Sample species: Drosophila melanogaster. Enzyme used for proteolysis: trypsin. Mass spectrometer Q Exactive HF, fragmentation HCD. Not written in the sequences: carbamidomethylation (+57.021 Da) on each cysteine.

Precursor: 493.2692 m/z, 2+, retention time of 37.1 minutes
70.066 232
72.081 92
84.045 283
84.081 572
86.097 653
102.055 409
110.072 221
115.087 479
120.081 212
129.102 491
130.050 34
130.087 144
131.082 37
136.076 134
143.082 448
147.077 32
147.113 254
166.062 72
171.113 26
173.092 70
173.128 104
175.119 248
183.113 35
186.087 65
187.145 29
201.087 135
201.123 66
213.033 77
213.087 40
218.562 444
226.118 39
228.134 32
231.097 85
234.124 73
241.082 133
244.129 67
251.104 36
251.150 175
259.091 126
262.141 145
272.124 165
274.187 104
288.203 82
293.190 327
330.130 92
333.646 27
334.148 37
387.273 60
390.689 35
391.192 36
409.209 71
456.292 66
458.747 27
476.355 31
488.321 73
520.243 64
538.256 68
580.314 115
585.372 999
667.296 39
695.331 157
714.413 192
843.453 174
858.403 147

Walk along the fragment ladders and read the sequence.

In neutral form, the 2+ precursor at m/z 493.2692 has a mass of 984.524 Da.

y series, read from the C-terminus, beginning at water plus a proton (19.018):
y1 175.119: +156.101 = R
y2 274.187: +99.068 = V
y3 387.273: +113.086 = L/I
y4 488.321: +101.048 = T
y5 585.372: +97.051 = P
y6 714.413: +129.041 = E
y7 843.453: +129.040 = E
From the last y ion up to MH+: 142.08 = possibly A + A

The b series is read from the N-terminus and starts from a proton (1.007):
b2 143.082: +142.075 = possibly A + A
b3 272.124: +129.042 = E

Sequence with mass gaps: <gap 142.075>EEPTLVR. Read L as L or I.

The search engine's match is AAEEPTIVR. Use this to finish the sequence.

AA accounts for the 142.075 gap (calc. 142.074).
Calculated mass 984.524 Da; observed 984.524 Da.

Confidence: secure, 99%
Matched peaks: 70.066: imm(P), 72.081: imm(V), 84.045: imm(E-H2O), 86.097: imm(L/I), 102.055: imm(E), 115.087: a2, 143.082: b2, 173.092: AE-CO internal, 175.119: y1, 201.087: AE internal, 231.097: EE-CO internal, 241.082: EE-H2O internal, 244.129: a3, 259.091: EE internal, 272.124: b3, 274.187: y2, 293.190: y5^2+, 330.130: AEE internal, 387.273: y3, 488.321: y4, 585.372: y5, 714.413: y6, 843.453: y7